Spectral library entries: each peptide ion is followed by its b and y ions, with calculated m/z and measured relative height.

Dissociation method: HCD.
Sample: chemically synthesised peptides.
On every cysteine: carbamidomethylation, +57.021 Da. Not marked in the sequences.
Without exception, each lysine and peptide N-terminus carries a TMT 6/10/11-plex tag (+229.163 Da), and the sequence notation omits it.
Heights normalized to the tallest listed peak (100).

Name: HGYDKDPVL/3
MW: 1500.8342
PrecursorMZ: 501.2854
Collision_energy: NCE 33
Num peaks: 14
132.102 3 y1
184.118 1 b1^2
231.170 2 y2
294.161 1 b3^2
328.223 3 y3
351.674 6 b4^2
367.229 3 b1
424.251 3 b2
530.303 7 b5^2
587.314 10 b3
587.816 100 b6^2
636.343 11 b7^2
685.877 7 b8^2
702.341 2 b4

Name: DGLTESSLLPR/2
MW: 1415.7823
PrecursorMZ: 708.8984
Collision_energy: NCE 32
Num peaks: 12
175.119 25 y1
272.172 75 y2
345.197 100 b1
515.303 50 b3
672.404 75 y6
745.393 50 b5
801.446 25 y7
902.494 50 y8
919.457 75 b7
1032.541 100 b8
1072.600 100 y10
1145.625 100 b9

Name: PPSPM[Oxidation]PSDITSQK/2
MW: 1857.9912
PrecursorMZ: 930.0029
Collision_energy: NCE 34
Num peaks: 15
327.223 19 b1
376.276 78 y1
424.276 4 b2
504.334 30 y2
511.308 100 b3
591.366 56 y3
692.414 48 y4
755.396 19 b5
805.498 93 y5
920.525 22 y6
1007.557 4 y7
1054.508 11 b8
1104.610 59 y8
1348.698 11 y10
1532.783 4 y12

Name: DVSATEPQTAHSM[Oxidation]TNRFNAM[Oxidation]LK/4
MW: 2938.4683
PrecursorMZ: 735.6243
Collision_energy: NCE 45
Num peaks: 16
345.197 59 b1
376.276 48 y1
444.266 46 b2
489.360 21 y2
531.298 73 b3
602.335 86 b4
619.847 5 y8^2
636.395 3 y3
670.371 3 y9^2
683.844 4 b11^2
703.382 68 b5
832.425 100 b6
929.478 6 b7
1057.536 6 b8
1158.584 5 b9
1229.621 5 b10

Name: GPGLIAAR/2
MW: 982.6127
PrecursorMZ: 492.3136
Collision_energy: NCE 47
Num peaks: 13
175.119 96 y1
246.156 10 y2
287.192 26 b1
317.193 12 y3
384.244 3 b2
430.277 8 y4
441.266 56 b3
543.361 3 y5
554.350 100 b4
600.383 6 y6
667.434 22 b5
697.436 9 y7
738.471 8 b6